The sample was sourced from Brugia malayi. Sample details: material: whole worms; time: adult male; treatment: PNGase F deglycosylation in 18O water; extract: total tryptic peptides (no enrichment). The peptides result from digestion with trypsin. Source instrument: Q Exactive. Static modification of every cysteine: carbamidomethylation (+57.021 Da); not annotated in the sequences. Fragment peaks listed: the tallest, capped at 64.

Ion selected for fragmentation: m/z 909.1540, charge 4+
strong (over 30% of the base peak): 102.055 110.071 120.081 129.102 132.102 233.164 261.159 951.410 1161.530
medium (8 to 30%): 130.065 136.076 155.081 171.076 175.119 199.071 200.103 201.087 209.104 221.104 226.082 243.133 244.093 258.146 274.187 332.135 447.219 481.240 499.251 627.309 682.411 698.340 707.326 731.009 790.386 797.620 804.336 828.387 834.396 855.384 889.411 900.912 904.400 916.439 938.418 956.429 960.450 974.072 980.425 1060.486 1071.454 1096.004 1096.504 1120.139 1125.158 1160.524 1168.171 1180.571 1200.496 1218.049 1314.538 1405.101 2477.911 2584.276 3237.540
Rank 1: FLESGGKDGAGLSDQEKAEAEAENEDEEAQHTEL, probability 0.90
Mods: none
Calculated mass: 3632.5874 Da
Mass error: -0.1 ppm
Neutral mass: 3632.587 Da
Order not fixed by the main ion series: F1-L2, E3-D8, G9-E19, A20-E21, H31-T32
Fragment assignments:
102.055 → imm E
110.071 → imm H
120.081 → imm F
132.102 → y1
200.103 → internal AQ
201.087 → internal AE
233.164 → a2
243.133 → y2-H2O
244.093 → internal DQ
261.159 → b2
481.240 → y4-H2O
499.251 → y4
627.309 → y5
698.340 → y6
707.326 → b21+++
731.009 → b22+++
834.396 → b8
938.418 → y8-H2O
956.429 → y8
960.450 → b19++
1060.486 → b21++
1071.454 → y9
1096.004 → b22++
1096.504 → b22++ 13C
1125.158 → b32+++
1160.524 → b23++
1168.171 → b33+++
1200.496 → y10
1314.538 → y11